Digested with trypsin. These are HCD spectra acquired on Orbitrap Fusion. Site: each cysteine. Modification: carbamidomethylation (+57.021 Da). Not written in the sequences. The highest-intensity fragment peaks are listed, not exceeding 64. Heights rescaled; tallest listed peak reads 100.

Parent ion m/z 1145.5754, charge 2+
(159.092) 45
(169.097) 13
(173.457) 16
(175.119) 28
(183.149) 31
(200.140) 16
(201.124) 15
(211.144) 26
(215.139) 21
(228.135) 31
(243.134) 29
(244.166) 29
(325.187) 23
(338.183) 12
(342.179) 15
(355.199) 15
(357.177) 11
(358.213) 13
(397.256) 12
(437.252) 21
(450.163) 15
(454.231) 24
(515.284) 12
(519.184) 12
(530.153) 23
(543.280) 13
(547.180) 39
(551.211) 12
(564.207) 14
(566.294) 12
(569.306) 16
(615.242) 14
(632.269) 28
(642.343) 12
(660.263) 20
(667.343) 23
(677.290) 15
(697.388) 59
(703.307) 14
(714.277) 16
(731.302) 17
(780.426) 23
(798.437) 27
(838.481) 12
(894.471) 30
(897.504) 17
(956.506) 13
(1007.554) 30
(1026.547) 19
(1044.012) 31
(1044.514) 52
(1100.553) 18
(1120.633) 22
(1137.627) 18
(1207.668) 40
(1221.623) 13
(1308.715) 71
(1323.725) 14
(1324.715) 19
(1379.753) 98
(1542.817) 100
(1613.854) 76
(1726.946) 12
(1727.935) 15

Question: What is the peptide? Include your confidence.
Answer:
- YGDNNLAYATSLLNLTEVYR 0.99

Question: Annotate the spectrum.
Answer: 175.119: y1; 200.140: internal NL-28; 201.124: internal SL; 215.139: internal LT; 228.135: internal NL; 338.183: y2; 342.179: internal NNL; 437.252: y3; 450.163: b4; 547.180: b5-17; 564.207: b5; 566.294: y4; 660.263: b6-17; 667.343: y5; 677.290: b6; 731.302: b7-17; 780.426: y6; 894.471: y7; 1007.554: y8; 1120.633: y9; 1207.668: y10; 1308.715: y11; 1379.753: y12; 1542.817: y13; 1613.854: y14; 1726.946: y15; 1727.935: y15 13C

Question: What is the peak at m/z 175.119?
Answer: The ion at m/z 175.119 is y1, corresponding to the last residue (R), charge 1+.

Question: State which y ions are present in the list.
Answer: y1, y2, y3, y4, y5, y6, y7, y8, y9, y10, y11, y12, y13, y14 and y15.